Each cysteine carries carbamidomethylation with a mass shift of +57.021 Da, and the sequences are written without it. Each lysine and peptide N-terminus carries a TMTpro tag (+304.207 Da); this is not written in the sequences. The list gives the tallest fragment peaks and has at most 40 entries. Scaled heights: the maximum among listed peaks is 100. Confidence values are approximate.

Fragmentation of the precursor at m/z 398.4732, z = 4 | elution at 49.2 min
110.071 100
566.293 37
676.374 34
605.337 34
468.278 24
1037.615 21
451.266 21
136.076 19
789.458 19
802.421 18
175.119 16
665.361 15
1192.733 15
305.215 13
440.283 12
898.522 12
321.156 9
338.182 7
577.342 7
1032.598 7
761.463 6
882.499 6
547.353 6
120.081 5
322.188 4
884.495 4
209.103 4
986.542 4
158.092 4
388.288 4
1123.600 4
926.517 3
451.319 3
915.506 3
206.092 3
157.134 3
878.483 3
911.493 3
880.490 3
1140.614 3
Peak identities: 175.119 y1 +R, 338.182 y2 +Y, 451.266 y3 +I, 566.293 y4 +D, 665.361 y5 +V, 802.421 y6 +H, 915.506 y7 +I, 986.542 y8 +A, 1123.600 y9 +H, 468.278 b1 +Y, 605.337 b2 +H, 676.374 b3 +A, 789.458 b4 +I, 926.517 b5 +H, 1140.614 b7 +VD, 158.092 y1-NH3, 321.156 y2-NH3, 440.283 a1, 577.342 a2, 761.463 a4, 898.522 a5, 209.103 int. HA, 322.188 int. HAI, 110.071 H immonium, 136.076 Y immonium, 305.215 intact tag
Candidate: YHAIHVDIYR (99%)
PTMs: only the fixed ones; Error: -0.1 ppm; Bond coverage: 9 of 9; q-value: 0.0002; Taxon: Rattus norvegicus; Residues the ladder does not order: none

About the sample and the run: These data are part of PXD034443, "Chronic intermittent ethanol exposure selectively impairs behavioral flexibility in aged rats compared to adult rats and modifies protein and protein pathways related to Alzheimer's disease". Source species: Rattus norvegicus. Recorded for this sample: material: hippocampus; time: young adult (8 weeks old at start); tmt mix: ethanol gavage and water gavage rats; fraction: 5. Proteins were proteolysed with trypsin. The data come from Q Exactive HF.